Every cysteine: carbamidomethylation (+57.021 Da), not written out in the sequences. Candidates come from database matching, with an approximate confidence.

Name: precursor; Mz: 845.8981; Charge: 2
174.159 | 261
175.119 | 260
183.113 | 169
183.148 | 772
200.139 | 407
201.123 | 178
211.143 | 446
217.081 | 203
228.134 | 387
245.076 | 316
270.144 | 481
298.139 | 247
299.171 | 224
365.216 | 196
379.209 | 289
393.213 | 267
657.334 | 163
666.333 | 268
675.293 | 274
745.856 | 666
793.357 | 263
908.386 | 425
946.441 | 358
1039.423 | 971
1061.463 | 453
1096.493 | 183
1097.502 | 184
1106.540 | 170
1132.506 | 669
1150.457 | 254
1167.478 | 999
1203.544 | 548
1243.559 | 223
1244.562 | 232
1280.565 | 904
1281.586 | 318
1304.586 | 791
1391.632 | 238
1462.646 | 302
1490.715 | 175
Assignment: EAPILQMDQNGDFGR (99%)
Monoisotopic mass: 1689.7781 Da
Intensity explained: 49%
Cleavages seen: 9 of 14
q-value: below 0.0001
Observed mass: 1689.782 Da
Residues whose order the peaks leave open: E1-A2, Q9-D12, F13-G14
Fragment ions:
  175.119 y1
  183.148 PI-CO internal
  211.143 PI internal
  270.144 a3
  298.139 b3
  379.209 y3
  393.213 b4-H2O
  745.856 y13(2+)
  793.357 y7
  908.386 y8
  1039.423 y9
  1150.457 y10-NH3
  1167.478 y10
  1280.565 y11
  1490.715 y13

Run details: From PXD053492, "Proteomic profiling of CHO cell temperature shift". Source species: Cricetulus griseus. Digestion of the proteins employed trypsin. Which instrument and fragmentation? Orbitrap Eclipse and HCD.